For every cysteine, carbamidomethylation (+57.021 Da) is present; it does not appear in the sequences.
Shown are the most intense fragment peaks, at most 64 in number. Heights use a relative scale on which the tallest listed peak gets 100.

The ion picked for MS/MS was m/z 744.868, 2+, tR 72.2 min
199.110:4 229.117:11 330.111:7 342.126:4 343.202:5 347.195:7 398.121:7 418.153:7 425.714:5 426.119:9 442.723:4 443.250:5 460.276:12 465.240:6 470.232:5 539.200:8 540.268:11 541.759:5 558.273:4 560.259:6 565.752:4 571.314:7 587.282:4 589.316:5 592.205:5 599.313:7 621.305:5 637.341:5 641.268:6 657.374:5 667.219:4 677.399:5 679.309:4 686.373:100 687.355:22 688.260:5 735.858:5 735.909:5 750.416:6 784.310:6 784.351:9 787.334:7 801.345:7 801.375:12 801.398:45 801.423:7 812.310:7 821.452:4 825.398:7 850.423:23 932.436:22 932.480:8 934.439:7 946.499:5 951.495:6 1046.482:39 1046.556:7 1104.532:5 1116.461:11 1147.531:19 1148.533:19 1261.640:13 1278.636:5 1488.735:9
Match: DLLTNMDPEIEAK, 99%
Modifications: none
Chemical formula: C63H105N15O24S
Bonds covered: 10 of 12
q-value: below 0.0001
Protein match: Angiotensinogen (agt, A0A8D0DFR4)
Observed mass: 1487.721 Da
Residues the ladder does not order: E11-K13
Assigned peaks:
347.195	y3
460.276	y4
589.316	y5
686.373	y6
801.398	y7
932.436	y8
1046.482	y9
1147.531	y10
687.355	y12++
229.117	b2
443.250	b4
571.314	y5-H2O
565.752	y10-NH3++
540.268	b5-NH3
735.858	parent-H2O++
1148.533	y10 13C

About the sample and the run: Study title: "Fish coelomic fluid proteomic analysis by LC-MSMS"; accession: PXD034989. Digest: trypsin. Mass spectrometer used: timsTOF Pro.